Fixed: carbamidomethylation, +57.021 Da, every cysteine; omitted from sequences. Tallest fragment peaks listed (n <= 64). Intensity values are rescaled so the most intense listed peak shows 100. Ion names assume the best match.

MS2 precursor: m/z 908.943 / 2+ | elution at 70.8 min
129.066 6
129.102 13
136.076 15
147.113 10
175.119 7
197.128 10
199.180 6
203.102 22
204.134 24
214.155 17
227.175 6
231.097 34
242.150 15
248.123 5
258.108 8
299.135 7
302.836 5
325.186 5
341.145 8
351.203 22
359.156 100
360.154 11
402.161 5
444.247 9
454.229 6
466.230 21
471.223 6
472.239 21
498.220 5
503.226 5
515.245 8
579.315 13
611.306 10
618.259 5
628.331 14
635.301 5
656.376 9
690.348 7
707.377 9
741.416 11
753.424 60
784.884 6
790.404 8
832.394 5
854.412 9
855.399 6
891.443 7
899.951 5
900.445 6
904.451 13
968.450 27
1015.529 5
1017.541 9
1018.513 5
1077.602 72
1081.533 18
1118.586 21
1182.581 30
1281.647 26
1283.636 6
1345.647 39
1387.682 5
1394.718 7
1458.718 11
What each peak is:
| m/z | ion |
|---|---|
| 147.113 | y1+ |
| 204.134 | y2+ |
| 351.203 | y3+ |
| 466.230 | y4+ |
| 579.315 | y5+ |
| 707.377 | y6+ |
| 854.412 | y7+ |
| 968.450 | y8+ |
| 1081.533 | y9+ |
| 1182.581 | y10+ |
| 1345.647 | y11+ |
| 1458.718 | y12+ |
| 231.097 | b2+ |
| 359.156 | b3+ |
| 472.239 | b4+ |
| 635.301 | b5+ |
| 129.102 | y1-H2O+ |
| 690.348 | y6-NH3+ |
| 790.404 | y7-CH4SO+ |
| 904.451 | y8-CH4SO+ |
| 1017.541 | y9-CH4SO+ |
| 1118.586 | y10-CH4SO+ |
| 1281.647 | y11-CH4SO+ |
| 784.884 | y13-H2O++ |
| 341.145 | b3-H2O+ |
| 454.229 | b4-H2O+ |
| 203.102 | a2+ |
| 444.247 | a4+ |
| 214.155 | internal QI-CO |
| 242.150 | internal QI |
| 258.108 | internal EQ |
| 503.226 | internal LNM(ox)Q |
| 136.076 | immonium Y |
Potential peptides: {"TEQIYTLNM(ox)QLDFGK": "99%"}
Modified residues: oxidation on M9; Calculated mass: 1815.8713 Da; Intensity explained: 65%
Likely interfering peptide: ILSAENIPNLPPGGGLAGK, charge 2, m/z 909.51; its peaks: b2+ 227.175, b6+ 628.331, y8+ 656.376, b7+ 741.416, y9+ 753.424, y12+ 1077.602

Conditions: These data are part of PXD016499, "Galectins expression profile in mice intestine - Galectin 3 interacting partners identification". Taxonomy: Mus musculus. Protease for the digest: trypsin. Fragmentation type: HCD.